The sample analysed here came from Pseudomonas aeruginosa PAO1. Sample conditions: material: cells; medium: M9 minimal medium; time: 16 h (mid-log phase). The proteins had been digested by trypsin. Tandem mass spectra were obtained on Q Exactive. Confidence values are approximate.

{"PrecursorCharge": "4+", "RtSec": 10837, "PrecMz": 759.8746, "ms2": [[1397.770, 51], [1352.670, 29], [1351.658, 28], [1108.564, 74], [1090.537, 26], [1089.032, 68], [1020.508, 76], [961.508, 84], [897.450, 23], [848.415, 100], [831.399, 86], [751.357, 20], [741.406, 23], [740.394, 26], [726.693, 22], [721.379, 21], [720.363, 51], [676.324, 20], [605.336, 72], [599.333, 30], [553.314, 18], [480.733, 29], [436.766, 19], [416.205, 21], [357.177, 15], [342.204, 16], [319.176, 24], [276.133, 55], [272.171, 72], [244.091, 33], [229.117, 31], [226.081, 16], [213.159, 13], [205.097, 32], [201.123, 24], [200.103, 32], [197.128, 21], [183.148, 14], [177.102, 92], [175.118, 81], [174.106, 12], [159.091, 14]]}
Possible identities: {"AAGFDGVEIHGANGYLLDQFLQDSTNKR": 0.90}
Modifications: none; Elemental formula: C133H202N38O44; Theoretical neutral mass: 3035.4737 Da; Precursor error: -1.5 ppm; Bonds covered: 11 of 27; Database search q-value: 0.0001; Protein: Xenobiotic reductase (xenB, Q9HW45); Position in protein: 164-191; Protein's organism: Pseudomonas aeruginosa; Neutral mass: 3035.469 Da
Peaks accounted for: 848.42 = y7, 177.10 = int(GF-CO), 831.40 = y7-NH3, 961.51 = y8, 175.12 = y1, 1020.51 = y18(2+), 1108.56 = y9, 605.34 = y5, 1089.03 = y19(2+), 276.13 = int(QF), 720.36 = y6, 244.09 = int(DQ), 205.10 = int(GF), 200.10 = b3, 229.12 = int(VE), 1352.67 = y11+i, 1351.66 = y11, 201.12 = int(VE-CO), 897.45 = y24(3+), 416.21 = y7-NH3(2+), 676.32 = y11(2+), 342.20 = int(VEI), 357.18 = int(LDQ)